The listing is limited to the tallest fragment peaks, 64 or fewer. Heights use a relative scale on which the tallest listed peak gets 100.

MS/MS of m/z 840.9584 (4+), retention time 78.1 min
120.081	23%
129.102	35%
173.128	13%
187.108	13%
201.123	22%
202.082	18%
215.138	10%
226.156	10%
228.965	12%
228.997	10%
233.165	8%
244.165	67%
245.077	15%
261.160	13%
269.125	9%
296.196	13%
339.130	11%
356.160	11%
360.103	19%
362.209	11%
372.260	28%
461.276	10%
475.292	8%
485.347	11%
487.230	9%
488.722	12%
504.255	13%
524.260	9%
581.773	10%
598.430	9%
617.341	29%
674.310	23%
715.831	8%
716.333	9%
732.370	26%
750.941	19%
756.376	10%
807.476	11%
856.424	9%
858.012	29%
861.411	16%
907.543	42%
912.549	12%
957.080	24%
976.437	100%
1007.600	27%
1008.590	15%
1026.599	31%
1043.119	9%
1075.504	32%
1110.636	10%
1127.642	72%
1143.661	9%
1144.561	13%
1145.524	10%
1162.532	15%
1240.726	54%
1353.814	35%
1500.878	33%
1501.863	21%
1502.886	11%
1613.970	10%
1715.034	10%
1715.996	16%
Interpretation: KNNFLDENVSDATVVTLFLLTNANELLKPK [99%]
Mods: none | Elemental formula: C151H246N38O48 | Calculated monoisotopic mass: 3359.7977 Da | Precursor mass error: +2.0 ppm | Bond coverage: 20 of 29 | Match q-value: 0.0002 | Measured neutral mass: 3359.804 Da
Peak assignments:
| m/z | ion |
|---|---|
| 120.08 | imm(F) |
| 129.10 | y1-H2O |
| 173.13 | internal TV-CO |
| 187.11 | internal VS |
| 201.12 | internal TV |
| 215.14 | internal TL |
| 226.16 | y2-H2O |
| 233.17 | internal FL-CO |
| 244.17 | y2 |
| 245.08 | internal DE |
| 261.16 | internal FL |
| 362.21 | internal TLF |
| 372.26 | y3 |
| 461.28 | internal VTLF |
| 475.29 | internal TLFL |
| 485.35 | y4 |
| 487.23 | b4-NH3 |
| 504.26 | b4 |
| 598.43 | y5 |
| 617.34 | b5 |
| 674.31 | b12++ |
| 715.83 | b13-H2O++ |
| 716.33 | b13-NH3++ |
| 732.37 | b6 |
| 750.94 | y13++ |
| 807.48 | y14++ |
| 858.01 | y15++ |
| 861.41 | b7 |
| 907.54 | y16++ |
| 912.55 | y8 |
| 957.08 | y17++ |
| 1007.60 | y18++ |
| 1008.59 | y9-H2O |
| 1026.60 | y9 |
| 1043.12 | y19++ |
| 1127.64 | y10 |
| 1240.73 | y11 |
| 1353.81 | y12 |
| 1500.88 | y13 |
| 1613.97 | y14 |
| 1715.03 | y15 |

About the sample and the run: Recorded for this sample: organism: Metallosphaera javensis and Candidatus Micrarchaeota ARM-1; material: whole cells; treatment: co-culture with symbiont ARM-1. Proteins were cut into peptides with trypsin. Run on Orbitrap Exploris 480, fragmented with HCD.